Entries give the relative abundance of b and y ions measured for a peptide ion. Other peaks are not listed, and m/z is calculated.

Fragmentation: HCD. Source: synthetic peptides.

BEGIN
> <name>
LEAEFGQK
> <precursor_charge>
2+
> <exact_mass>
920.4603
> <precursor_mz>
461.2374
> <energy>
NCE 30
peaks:
147.113:10 [y1]
240.134:3 [y4++]
243.134:37 [b2]
275.171:5 [y2]
314.171:4 [b3]
332.193:15 [y3]
443.214:2 [b4]
479.261:27 [y4]
590.282:4 [b5]
608.304:12 [y5]
679.341:100 [y6]
808.384:42 [y7]
END

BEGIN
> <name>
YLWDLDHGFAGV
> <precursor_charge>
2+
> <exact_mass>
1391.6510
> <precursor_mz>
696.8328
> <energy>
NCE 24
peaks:
118.086:7 [y1]
175.108:23 [y2]
246.145:14 [y3]
277.155:39 [b2]
450.235:1 [y5]
463.234:6 [b3]
558.759:29 [y10++]
574.264:3 [b9++]
578.261:5 [b4]
587.294:5 [y6]
609.783:9 [b10++]
615.301:5 [y11++]
638.293:7 [b11++]
691.345:2 [b5]
702.321:8 [y7]
815.405:9 [y8]
930.432:30 [y9]
943.431:4 [b7]
1000.452:4 [b8]
1116.511:100 [y10]
1147.521:28 [b9]
1218.558:26 [b10]
1229.595:6 [y11]
1275.579:9 [b11]
END

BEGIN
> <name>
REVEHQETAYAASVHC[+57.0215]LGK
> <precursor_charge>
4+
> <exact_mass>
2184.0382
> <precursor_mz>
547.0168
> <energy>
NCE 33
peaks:
147.113:15 [y1]
159.113:4 [y3++]
204.134:18 [y2]
307.658:29 [y5++]
317.218:4 [y3]
326.164:18 [b5++]
357.192:9 [y6++]
385.219:3 [b3]
390.193:46 [b6++]
400.708:11 [y7++]
436.226:16 [y8++]
454.715:41 [b7++]
471.745:10 [y9++]
477.249:41 [y4]
505.239:37 [b8++]
514.262:49 [b4]
540.757:100 [b9++]
553.277:14 [y10++]
570.273:15 [b15+++]
588.795:4 [y11++]
614.308:68 [y5]
622.289:52 [b10++]
623.616:7 [b16+++]
639.319:4 [y12++]
651.321:64 [b5]
657.807:64 [b11++]
693.326:20 [b12++]
703.840:7 [y13++]
713.376:15 [y6]
736.842:4 [b13++]
800.408:45 [y7]
871.445:29 [y8]
942.483:22 [y9]
1080.507:9 [b9]
1105.546:7 [y10]
END

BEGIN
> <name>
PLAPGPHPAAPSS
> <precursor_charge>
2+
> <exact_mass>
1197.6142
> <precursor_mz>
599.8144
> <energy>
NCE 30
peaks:
106.050:2 [y1]
211.144:69 [b2]
282.181:65 [b3]
290.135:50 [y3]
361.172:6 [y4]
419.732:7 [b9++]
455.251:14 [b10++]
459.227:5 [y10++]
494.746:5 [y11++]
529.262:15 [y6]
547.293:5 [b12++]
670.367:13 [b7]
763.373:4 [y8]
820.395:7 [y9]
838.457:9 [b9]
909.494:34 [b10]
917.448:100 [y10]
988.485:39 [y11]
1101.569:9 [y12]
END

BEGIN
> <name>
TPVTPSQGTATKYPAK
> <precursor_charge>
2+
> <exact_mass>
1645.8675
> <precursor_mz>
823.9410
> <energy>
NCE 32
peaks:
147.113:7 [y1]
199.108:19 [b2]
218.150:7 [y2]
298.176:42 [b3]
315.203:52 [y3]
399.224:41 [b4]
478.266:15 [y4]
576.306:6 [y11++]
606.361:6 [y5]
624.833:31 [y12++]
675.357:27 [y13++]
707.409:6 [y6]
773.417:12 [y15++]
778.446:4 [y7]
879.493:4 [y8]
936.515:15 [y9]
940.473:4 [b10]
1041.521:3 [b11]
1064.573:4 [y10]
1151.605:10 [y11]
1248.658:100 [y12]
1332.679:13 [b13]
1349.706:24 [y13]
1448.774:8 [y14]
END

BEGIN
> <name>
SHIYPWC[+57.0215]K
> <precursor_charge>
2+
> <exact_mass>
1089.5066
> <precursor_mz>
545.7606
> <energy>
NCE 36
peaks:
147.113:6 [y1]
225.098:100 [b2]
307.143:43 [y2]
338.182:38 [b3]
493.223:10 [y3]
501.246:10 [b4]
502.245:5 [y7++]
590.276:39 [y4]
598.298:3 [b5]
753.339:16 [y5]
784.378:1 [b6]
866.423:6 [y6]
END

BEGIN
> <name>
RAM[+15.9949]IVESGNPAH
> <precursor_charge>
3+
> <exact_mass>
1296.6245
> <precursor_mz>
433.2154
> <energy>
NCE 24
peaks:
156.077:15 [y1]
188.094:11 [b3++]
227.114:2 [y2]
228.146:1 [b2]
244.636:4 [b4++]
291.635:6 [y6++]
294.170:19 [b5++]
324.167:35 [y3]
356.156:2 [y7++]
358.692:3 [b6++]
375.181:33 [b3]
402.208:2 [b7++]
438.210:6 [y4]
488.265:100 [b4]
495.231:17 [y5]
582.263:37 [y6]
587.333:30 [b5]
711.306:46 [y7]
716.376:14 [b6]
810.374:2 [y8]
860.429:1 [b8]
END

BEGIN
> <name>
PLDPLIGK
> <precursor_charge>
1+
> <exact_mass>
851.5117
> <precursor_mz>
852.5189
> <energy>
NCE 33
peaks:
147.113:2 [y1]
204.134:9 [y2]
211.144:37 [b2]
317.218:26 [y3]
326.171:83 [b3]
423.224:18 [b4]
430.302:6 [y4]
527.355:100 [y5]
536.308:52 [b5]
642.382:11 [y6]
649.392:27 [b6]
706.413:6 [b7]
755.466:3 [y7]
END